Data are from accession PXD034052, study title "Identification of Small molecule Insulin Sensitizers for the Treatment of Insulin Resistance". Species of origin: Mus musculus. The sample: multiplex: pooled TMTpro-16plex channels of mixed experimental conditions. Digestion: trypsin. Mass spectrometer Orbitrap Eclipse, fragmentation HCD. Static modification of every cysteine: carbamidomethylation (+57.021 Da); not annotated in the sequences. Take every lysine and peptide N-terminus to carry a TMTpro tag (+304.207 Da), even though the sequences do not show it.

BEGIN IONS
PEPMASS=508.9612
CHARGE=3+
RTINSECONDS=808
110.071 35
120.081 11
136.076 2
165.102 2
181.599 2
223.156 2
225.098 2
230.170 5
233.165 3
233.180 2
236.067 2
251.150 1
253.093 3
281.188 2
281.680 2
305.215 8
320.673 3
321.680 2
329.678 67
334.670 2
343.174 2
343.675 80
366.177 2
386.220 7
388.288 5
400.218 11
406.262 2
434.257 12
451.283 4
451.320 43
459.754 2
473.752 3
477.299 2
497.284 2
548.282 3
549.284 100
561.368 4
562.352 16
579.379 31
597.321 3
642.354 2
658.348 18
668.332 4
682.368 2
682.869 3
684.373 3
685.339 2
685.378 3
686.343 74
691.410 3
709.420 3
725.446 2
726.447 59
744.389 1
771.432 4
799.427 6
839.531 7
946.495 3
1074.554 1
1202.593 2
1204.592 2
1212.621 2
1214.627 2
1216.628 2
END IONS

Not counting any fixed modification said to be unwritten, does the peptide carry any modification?
None.

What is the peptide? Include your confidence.
EDHIFQK (99%)

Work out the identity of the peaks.
ion	m/z
immonium H	110.071
immonium F	120.081
internal HI-CO	223.156
internal DH-CO	225.098
internal HI	251.150
internal DH	253.093
y2-NH3(2+)	281.680
cleaved tag	305.215
b3-H2O(2+)	334.670
b3(2+)	343.675
internal DHI	366.177
b4(2+)	400.218
a1	406.262
b1	434.257
y1	451.320
b5(2+)	473.752
b2	549.284
y2-H2O	561.368
y2-NH3	562.352
y2	579.379
a3	658.348
b3-H2O	668.332
b3	686.343
y3-NH3	709.420
y3	726.447
a4	771.432
b4	799.427
y4	839.531
b5	946.495
b6	1074.554

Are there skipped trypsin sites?
There are none.

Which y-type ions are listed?
y1, y2, y3 and y4.

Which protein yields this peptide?
Programmed cell death protein 2 (Pdcd2, P46718), residues 236 to 242; number of other genes with the same peptide: 1.